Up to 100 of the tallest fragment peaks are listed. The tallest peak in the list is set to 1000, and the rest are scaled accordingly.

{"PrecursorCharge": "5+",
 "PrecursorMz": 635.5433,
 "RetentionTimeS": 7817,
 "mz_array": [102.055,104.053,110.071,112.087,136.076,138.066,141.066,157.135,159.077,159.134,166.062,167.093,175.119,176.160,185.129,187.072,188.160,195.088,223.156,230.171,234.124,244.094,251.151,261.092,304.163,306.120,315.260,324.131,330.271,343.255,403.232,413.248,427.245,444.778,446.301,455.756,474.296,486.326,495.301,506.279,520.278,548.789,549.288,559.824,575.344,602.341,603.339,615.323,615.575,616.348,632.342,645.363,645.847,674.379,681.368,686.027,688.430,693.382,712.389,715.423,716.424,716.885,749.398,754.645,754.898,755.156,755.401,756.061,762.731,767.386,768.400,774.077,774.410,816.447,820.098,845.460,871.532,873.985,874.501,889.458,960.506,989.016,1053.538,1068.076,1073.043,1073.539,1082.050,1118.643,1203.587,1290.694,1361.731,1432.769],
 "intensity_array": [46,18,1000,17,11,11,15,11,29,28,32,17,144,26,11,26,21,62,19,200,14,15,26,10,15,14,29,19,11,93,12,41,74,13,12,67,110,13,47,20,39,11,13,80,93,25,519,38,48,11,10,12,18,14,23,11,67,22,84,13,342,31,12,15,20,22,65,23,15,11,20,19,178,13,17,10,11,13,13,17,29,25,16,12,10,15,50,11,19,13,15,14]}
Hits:
- (tmt)-LMELHGEGGSSGK(tmt)AAGDETGAK(tmt)VER 99%
PTMs: a TMT 6/10/11-plex tag on the N-terminus, a TMT 6/10/11-plex tag on K13 and a TMT 6/10/11-plex tag on K22
Theoretical neutral mass: 3172.6755 Da
Precursor error: +1.4 ppm
Backbone bonds with an ion: 20 of 24
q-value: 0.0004
Order not shown by the fragments: G12-K13, G16-D17, G20-K22
Annotated peaks: E immonium = 102.055, M immonium = 104.053, H immonium = 110.071, R-NH3 immonium = 112.087, int TG-H2O = 141.066, int TG = 159.077, int HG-CO = 167.093, y_1 = 175.119, int GE = 187.072, int HG = 195.088, int LH-CO = 223.156, tag ion = 230.171, int GEG = 244.094, int LH = 251.151, int ME = 261.092, y_2 = 304.163, int HGE-H2O = 306.120, a_1 = 315.260, int HGE = 324.131, b_1 = 343.255, y_3 = 403.232, b_5(2+) = 427.245, y_6(2+) = 444.778, a_2 = 446.301, b_6(2+) = 455.756, b_2 = 474.296, int GK(tmt)A = 486.326, y_7(2+) = 495.301, b_7(2+) = 520.278, b_8(2+) = 548.789, b_8(2+) isotope = 549.288, y_8(2+) = 559.824, a_3 = 575.344, b_3 = 603.339, y_14(3+) = 616.348, y_15(3+) = 645.363, y_10(2+) = 645.847, y_16(3+) = 674.379, y_11(2+) = 681.368, b_17(3+) = 686.027, a_4 = 688.430, y_17(3+) = 693.382, y_18(3+) = 712.389, b_4 = 716.424, y_12(2+) = 716.885, y_19(3+) = 755.401, y_20(3+) = 774.410, y_21(3+) = 820.098, y_6-NH3 = 871.532, y_18(2+) = 1068.076, y_8 = 1118.643, y_10 = 1290.694, y_11 = 1361.731, y_12 = 1432.769

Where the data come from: Material from Mus musculus was analysed. The study asks how a stem-loop in the 5' UTR of mouse Hoxa9 mRNA recruits ribosomes through rRNA expansion segment ES9S. RNA-protein complexes were pulled down with 4xS1m-aptamer fusion RNAs (Hoxa9 elements P3 and P4 in C3H/10T1/2 cell lysate; Hoxa9 IRES180 and an unrelated viral IRES in E11.5 embryo lysate) against an aptamer-only control, and quantified by TMT 6plex. Sample conditions: strain: C3H/10T1/2; material: cell lysate; extract: 4xS1m aptamer RNA pulldown, RNase A eluate. For digestion, trypsin was used. How were the spectra acquired? On LTQ Orbitrap Elite, using HCD.